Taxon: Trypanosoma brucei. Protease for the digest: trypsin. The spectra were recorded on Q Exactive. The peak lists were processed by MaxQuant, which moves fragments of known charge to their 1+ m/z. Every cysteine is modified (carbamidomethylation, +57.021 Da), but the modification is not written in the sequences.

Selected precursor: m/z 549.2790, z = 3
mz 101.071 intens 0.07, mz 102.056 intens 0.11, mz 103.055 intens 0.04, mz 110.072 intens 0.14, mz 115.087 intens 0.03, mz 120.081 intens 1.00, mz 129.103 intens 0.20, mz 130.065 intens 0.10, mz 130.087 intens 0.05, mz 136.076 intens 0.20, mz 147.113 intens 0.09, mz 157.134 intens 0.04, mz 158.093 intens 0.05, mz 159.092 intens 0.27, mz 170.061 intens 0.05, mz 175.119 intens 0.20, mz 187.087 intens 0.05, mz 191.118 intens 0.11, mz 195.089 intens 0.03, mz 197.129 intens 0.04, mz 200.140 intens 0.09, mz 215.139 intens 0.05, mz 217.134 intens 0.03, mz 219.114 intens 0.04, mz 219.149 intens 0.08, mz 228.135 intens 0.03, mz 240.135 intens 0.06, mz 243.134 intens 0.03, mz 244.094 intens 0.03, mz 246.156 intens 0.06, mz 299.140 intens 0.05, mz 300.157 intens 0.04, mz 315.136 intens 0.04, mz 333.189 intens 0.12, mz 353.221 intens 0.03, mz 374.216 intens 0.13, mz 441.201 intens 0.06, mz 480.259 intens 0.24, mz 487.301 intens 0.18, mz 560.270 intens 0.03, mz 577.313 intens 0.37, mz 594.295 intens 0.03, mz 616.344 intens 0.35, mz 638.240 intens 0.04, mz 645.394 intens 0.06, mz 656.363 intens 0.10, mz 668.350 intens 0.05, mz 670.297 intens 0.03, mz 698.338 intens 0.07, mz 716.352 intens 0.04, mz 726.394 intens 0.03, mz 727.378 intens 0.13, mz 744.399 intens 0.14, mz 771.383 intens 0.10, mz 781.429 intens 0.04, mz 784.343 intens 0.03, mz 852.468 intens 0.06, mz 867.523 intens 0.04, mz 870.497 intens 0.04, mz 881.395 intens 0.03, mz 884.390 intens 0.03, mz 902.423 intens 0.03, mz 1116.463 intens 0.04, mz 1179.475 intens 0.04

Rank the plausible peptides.
- EKIESEWQEIQAR (almost certain, 99%)

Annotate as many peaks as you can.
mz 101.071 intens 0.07 immonium Q, mz 102.056 intens 0.11 a1, mz 103.055 intens 0.04 ?, mz 110.072 intens 0.14 ?, mz 115.087 intens 0.03 ?, mz 120.081 intens 1.00 ?, mz 129.103 intens 0.20 ?, mz 130.065 intens 0.10 ?, mz 130.087 intens 0.05 ?, mz 136.076 intens 0.20 ?, mz 147.113 intens 0.09 ?, mz 157.134 intens 0.04 ?, mz 158.093 intens 0.05 y1-17, mz 159.092 intens 0.27 immonium W, mz 170.061 intens 0.05 ?, mz 175.119 intens 0.20 y1, mz 187.087 intens 0.05 ?, mz 191.118 intens 0.11 ?, mz 195.089 intens 0.03 ?, mz 197.129 intens 0.04 ?, mz 200.140 intens 0.09 ?, mz 215.139 intens 0.05 ?, mz 217.134 intens 0.03 ?, mz 219.114 intens 0.04 ?, mz 219.149 intens 0.08 ?, mz 228.135 intens 0.03 ?, mz 240.135 intens 0.06 b2-18, mz 243.134 intens 0.03 ?, mz 244.094 intens 0.03 ?, mz 246.156 intens 0.06 y2, mz 299.140 intens 0.05 ?, mz 300.157 intens 0.04 ?, mz 315.136 intens 0.04 ?, mz 333.189 intens 0.12 ?, mz 353.221 intens 0.03 b3-18, mz 374.216 intens 0.13 y3, mz 441.201 intens 0.06 ?, mz 480.259 intens 0.24 ?, mz 487.301 intens 0.18 y4, mz 560.270 intens 0.03 ?, mz 577.313 intens 0.37 ?, mz 594.295 intens 0.03 ?, mz 616.344 intens 0.35 y5, mz 638.240 intens 0.04 ?, mz 645.394 intens 0.06 ?, mz 656.363 intens 0.10 ?, mz 668.350 intens 0.05 ?, mz 670.297 intens 0.03 ?, mz 698.338 intens 0.07 b6-18, mz 716.352 intens 0.04 b6, mz 726.394 intens 0.03 y6-18, mz 727.378 intens 0.13 y6-17, mz 744.399 intens 0.14 y6, mz 771.383 intens 0.10 ?, mz 781.429 intens 0.04 ?, mz 784.343 intens 0.03 ?, mz 852.468 intens 0.06 ?, mz 867.523 intens 0.04 ?, mz 870.497 intens 0.04 ?, mz 881.395 intens 0.03 ?, mz 884.390 intens 0.03 ?, mz 902.423 intens 0.03 b7, mz 1116.463 intens 0.04 ?, mz 1179.475 intens 0.04 ?